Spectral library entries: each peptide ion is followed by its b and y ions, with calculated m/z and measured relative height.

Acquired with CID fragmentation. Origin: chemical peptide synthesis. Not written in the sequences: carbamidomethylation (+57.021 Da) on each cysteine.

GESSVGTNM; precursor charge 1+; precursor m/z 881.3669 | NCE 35
264.101 54 y2
274.103 71 b3
361.135 36 b4
365.149 71 y3
422.170 357 y4
460.204 571 b5
517.225 143 b6
521.239 856 y5
608.271 518 y6
618.273 500 b7
695.303 999 y7
732.316 714 b8

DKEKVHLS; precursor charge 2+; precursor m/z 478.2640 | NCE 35
219.134 100 y2
228.134 10 y4 2+
244.129 60 b2
251.137 30 b4 2+
300.671 10 b5 2+
356.193 80 y3
369.201 80 b6 2+
373.172 140 b3
420.751 400 y7 2+
425.743 999 b7 2+
455.261 150 y4
501.267 40 b4
583.356 170 y5
600.335 80 b5
712.399 200 y6
737.394 140 b6
850.478 50 b7

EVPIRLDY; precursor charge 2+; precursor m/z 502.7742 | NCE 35
182.081 120 y1
229.118 100 b2
297.108 50 y2
298.182 40 b5 2+
388.719 999 y6 2+
410.192 30 y3
412.237 20 b7 2+
439.255 30 b4
566.293 100 y4
776.430 390 y6
823.467 40 b7

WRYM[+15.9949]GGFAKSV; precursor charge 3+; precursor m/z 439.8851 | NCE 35
205.118 282 y2
276.163 333 y5 2+
304.674 102 y6 2+
327.147 640 b4 2+
333.213 435 y3
343.188 359 b2
355.658 179 b5 2+
384.168 948 b6 2+
404.250 973 y4
406.702 154 y8 2+
457.703 333 b7 2+
488.234 615 y9 2+
493.221 102 b8 2+
506.251 128 b3
551.319 999 y5
557.269 307 b9 2+
566.284 871 y10 2+
600.785 538 b10 2+
608.340 205 y6
653.286 154 b4
665.362 640 y7
710.308 77 b5
767.329 154 b6
914.398 26 b7
985.435 77 b8

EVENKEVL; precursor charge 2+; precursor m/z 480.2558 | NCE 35
229.118 71 b2
231.170 196 y2
358.161 107 b3
360.213 71 y3
365.174 54 b6 2+
366.200 125 y6 2+
414.709 642 b7 2+
415.735 125 y7 2+
472.204 999 b4
488.308 89 y4
600.299 36 b5
602.351 161 y5
729.341 125 b6
731.393 268 y6
828.410 589 b7
830.462 54 y7

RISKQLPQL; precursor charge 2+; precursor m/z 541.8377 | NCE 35
243.163 40 b4 2+
260.160 40 y2
270.192 20 b2
357.213 609 y3
412.261 60 b7 2+
463.787 20 y8 2+
470.297 100 y4
476.290 290 b8 2+
485.319 330 b4
613.378 140 b5
726.451 999 y6
823.515 40 b7
926.567 20 y8

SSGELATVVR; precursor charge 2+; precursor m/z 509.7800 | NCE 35
175.119 180 y1
232.093 20 b3
274.187 200 y2
329.716 20 y6 2+
361.135 240 b4
373.256 200 y3
394.237 30 y7 2+
422.748 60 y8 2+
466.264 110 y9 2+
474.303 929 y4
545.341 999 y5
646.304 80 b7
658.425 519 y6
745.373 60 b8
787.467 50 y7
844.489 330 y8

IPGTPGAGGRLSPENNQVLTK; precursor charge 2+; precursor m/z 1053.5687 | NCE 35
361.245 96 y3
369.213 58 b4
460.313 77 y4
581.322 58 b13 2+
588.372 58 y5
594.325 38 b7
621.838 19 y11 2+
645.844 19 b14 2+
651.346 38 b8
702.414 77 y6
708.367 38 b9
728.399 38 y13 2+
756.910 38 y14 2+
759.887 77 b16 2+
792.429 58 y15 2+
816.457 269 y7
820.939 19 y16 2+
823.916 250 b17 2+
864.469 423 b10
869.466 711 y17 2+
873.450 365 b18 2+
919.990 211 y18 2+
929.992 384 b19 2+
945.500 38 y8
948.500 999 y19 2+
977.553 115 b11
980.516 288 b20 2+
997.027 384 y20 2+
1042.553 269 y9
1064.585 211 b12
1129.585 115 y10
1242.669 77 y11
1290.680 192 b14
1404.723 58 b15
1455.791 58 y13
1512.813 77 y14
1518.766 58 b16
1583.850 38 y15
1640.871 38 y16
1646.824 135 b17
1737.924 230 y17
1745.893 154 b18
1858.977 58 b19
1895.993 38 y19
1960.025 19 b20

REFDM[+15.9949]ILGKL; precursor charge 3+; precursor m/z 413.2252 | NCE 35
132.102 130 y1
143.579 19 b2 2+
215.655 148 y4 2+
260.197 55 y2
272.197 111 y5 2+
286.151 37 b2
317.218 759 y3
345.715 74 y6 2+
348.145 759 b5 2+
404.687 999 b6 2+
430.302 833 y4
433.219 19 b3
461.229 629 b7 2+
543.386 204 y5
548.246 74 b4
553.787 185 b9 2+
695.282 537 b5
808.366 166 b6
921.450 19 b7

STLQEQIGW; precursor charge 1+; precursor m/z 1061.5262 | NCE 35
375.203 20 y3
430.230 20 b4
503.261 50 y4
559.272 60 b5
632.304 50 y5
687.331 200 b6
760.362 30 y6
800.415 999 b7
857.436 360 b8
873.446 60 y7

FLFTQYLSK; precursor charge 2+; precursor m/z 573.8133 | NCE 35
234.145 80 y2
261.160 240 b2
347.229 20 y3
408.228 60 b3
443.737 110 y7 2+
509.276 30 b4
510.292 80 y4
637.334 30 b5
638.351 90 y5
739.398 260 y6
800.398 20 b6
886.467 999 y7
913.482 60 b7
999.551 30 y8
1000.514 30 b8

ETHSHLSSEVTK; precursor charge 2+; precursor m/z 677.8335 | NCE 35
248.160 71 y2
347.229 143 y3
554.257 143 b10 2+
563.304 999 y5
592.247 143 b5
604.781 143 b11 2+
613.312 428 y11 2+
650.336 642 y6
705.331 143 b6
763.420 285 y7
900.479 428 y8
987.511 500 y9
1008.438 71 b9
1107.506 143 b10